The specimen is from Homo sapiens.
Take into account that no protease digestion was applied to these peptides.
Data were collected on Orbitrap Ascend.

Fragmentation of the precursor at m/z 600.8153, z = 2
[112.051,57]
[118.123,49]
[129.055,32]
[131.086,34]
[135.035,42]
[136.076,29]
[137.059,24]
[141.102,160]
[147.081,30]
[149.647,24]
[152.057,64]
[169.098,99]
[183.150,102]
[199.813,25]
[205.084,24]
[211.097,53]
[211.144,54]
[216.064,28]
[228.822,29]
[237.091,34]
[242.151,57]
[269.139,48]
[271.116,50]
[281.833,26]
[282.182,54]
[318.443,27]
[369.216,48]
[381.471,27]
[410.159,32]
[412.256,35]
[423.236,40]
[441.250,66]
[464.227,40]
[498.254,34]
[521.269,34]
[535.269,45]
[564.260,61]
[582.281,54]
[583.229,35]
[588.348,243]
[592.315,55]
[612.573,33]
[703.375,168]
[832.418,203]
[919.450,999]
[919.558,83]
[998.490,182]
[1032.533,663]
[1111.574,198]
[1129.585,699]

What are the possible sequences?
#1 APLSEDQRTAL: 0.99

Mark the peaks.
a2 = 141.102 | b2 = 169.098 | internal-PL-CO = 183.150 | internal-PL = 211.144 | b3 = 282.182 | b4 = 369.216 | b5 = 498.254 | b10++ = 535.269 | y5 = 588.348 | y6 = 703.375 | y7 = 832.418 | y8 = 919.450 | b9 = 998.490 | y9 = 1032.533 | y10-H2O = 1111.574 | y10 = 1129.585

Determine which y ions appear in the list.
y5, y6, y7, y8, y9 and y10.

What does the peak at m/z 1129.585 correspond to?
The m/z 1129.585 peak is y10, meaning the last 10 residues (PLSEDQRTAL), charge 1+.

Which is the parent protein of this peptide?
Importin-8 (IPO8, O15397), residues 981 to 991.